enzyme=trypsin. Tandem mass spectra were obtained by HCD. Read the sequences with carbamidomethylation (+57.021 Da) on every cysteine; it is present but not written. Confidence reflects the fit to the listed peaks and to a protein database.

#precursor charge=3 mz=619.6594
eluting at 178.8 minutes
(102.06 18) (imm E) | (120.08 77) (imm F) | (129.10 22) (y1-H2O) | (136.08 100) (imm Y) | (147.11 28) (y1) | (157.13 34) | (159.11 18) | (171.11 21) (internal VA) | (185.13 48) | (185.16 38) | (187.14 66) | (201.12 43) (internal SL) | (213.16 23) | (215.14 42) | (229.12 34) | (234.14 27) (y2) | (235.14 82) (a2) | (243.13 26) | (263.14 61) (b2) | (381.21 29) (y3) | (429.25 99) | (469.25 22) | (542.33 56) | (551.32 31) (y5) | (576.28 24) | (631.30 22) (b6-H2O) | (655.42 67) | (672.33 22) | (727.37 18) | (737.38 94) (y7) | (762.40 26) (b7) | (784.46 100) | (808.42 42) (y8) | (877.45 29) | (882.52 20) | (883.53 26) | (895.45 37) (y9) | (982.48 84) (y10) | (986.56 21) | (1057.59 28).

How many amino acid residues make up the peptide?
The peptide is 18 residues long.

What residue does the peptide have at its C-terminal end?
It is lysine (K).

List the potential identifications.
1) VYVAESLISSAGEGLFSK (confidence 99%)